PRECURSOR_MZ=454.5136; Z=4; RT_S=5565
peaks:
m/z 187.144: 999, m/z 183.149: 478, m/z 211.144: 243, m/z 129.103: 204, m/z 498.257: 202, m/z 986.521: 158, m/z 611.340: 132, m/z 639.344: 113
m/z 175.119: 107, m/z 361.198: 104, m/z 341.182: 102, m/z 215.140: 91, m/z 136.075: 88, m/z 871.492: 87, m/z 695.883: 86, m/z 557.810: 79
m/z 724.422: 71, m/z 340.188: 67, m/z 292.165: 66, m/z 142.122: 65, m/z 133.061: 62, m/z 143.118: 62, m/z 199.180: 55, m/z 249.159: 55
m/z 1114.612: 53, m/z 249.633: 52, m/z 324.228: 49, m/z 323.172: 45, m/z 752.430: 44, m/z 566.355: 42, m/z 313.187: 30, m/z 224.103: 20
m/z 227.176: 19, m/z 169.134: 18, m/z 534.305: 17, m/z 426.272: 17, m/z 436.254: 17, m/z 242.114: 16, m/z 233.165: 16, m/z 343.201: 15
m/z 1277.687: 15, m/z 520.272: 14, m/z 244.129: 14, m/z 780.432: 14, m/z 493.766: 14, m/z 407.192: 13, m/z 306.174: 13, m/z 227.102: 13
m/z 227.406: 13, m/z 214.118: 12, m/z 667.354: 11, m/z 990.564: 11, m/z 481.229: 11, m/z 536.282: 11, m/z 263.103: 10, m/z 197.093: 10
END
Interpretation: TIPIIYKDFLLHWR
Conf.: near certain, 99%
Formula: C90H135N21O19; Calculated monoisotopic mass: 1814.0243 Da; Precursor error: +0.5 ppm; Bond coverage: 12 of 13; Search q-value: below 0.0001; Source protein: Type 1 encapsulin shell protein EncA (encA, Q1D6H4); Order not fixed by the main ion series: T1-I2
Annotated peaks:
- 187.144: a2
- 183.149: internal IP-CO
- 211.144: internal IP
- 498.257: y3
- 986.521: y7
- 611.340: y4
- 639.344: y9²⁺
- 175.119: y1
- 361.198: y2
- 215.140: b2
- 136.075: Y immonium
- 871.492: y6
- 695.883: y10²⁺
- 557.810: y8²⁺
- 724.422: y5
- 292.165: internal YK
- 199.180: internal II-CO
- 1114.612: y8
- 249.633: y3²⁺
- 324.228: internal IPI
- 752.430: y11²⁺
- 227.176: internal II
- 534.305: y12³⁺
- 436.254: y6²⁺
- 1277.687: y9
- 244.129: internal KD
- 493.766: y7²⁺
- 407.192: internal YKD
- 306.174: y4²⁺
- 481.229: y3-NH3
- 263.103: internal DF

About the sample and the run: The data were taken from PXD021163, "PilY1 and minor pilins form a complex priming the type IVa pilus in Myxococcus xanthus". Origin (species): Myxococcus xanthus DK 1622. Conditions of this sample: strain: DK1622 derivative. Digestion: trypsin. Spectra were acquired on Q Exactive.